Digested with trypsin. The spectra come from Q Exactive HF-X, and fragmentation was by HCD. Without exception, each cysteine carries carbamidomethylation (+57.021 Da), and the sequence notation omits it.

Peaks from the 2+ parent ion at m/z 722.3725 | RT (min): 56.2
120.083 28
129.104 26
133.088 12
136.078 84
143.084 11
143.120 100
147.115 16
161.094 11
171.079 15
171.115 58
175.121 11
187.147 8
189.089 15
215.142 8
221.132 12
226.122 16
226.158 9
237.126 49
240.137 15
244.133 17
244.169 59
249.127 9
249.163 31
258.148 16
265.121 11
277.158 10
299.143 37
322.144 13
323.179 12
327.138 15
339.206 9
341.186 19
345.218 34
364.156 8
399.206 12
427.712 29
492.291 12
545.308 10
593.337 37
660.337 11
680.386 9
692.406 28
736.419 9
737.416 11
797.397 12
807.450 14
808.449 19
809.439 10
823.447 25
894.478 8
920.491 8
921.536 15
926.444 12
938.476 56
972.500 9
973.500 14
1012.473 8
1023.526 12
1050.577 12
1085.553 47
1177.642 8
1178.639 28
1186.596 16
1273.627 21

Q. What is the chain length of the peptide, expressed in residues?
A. 13 amino acid residues.

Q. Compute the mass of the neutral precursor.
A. Subtract 1.00728 from the m/z and multiply the result by 2: 1442.730 Da.

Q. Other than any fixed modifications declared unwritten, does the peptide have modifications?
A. No, none to report.

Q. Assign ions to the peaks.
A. 120.083 is Imm-F | 129.104 is y1-H2O | 143.120 is a2 | 147.115 is y1 | 161.094 is internal ST-CO | 171.079 is internal ST-H2O | 171.115 is b2 | 189.089 is internal ST | 221.132 is internal TF-CO | 226.158 is y2-H2O | 240.137 is b3-H2O | 244.169 is y2 | 249.127 is internal TF | 258.148 is b3 | 341.186 is b4-H2O | 345.218 is y3 | 364.156 is internal TFD | 492.291 is y4 | 593.337 is y5 | 692.406 is y6 | 823.447 is y7 | 938.476 is y8 | 1085.553 is y9 | 1186.596 is y10 | 1273.627 is y11

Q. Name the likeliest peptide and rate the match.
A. GLSTFDMVTFTPK (prob. 99%)
Probable co-eluting peptide: YLDKEFTDILEHDLQER, charge 3, m/z 722.03; its peaks: 175.121 is y1 | 277.158 is b2 | 545.308 is y4 | 660.337 is y5 | 797.397 is y6 | 926.444 is y7 | 1012.473 is b8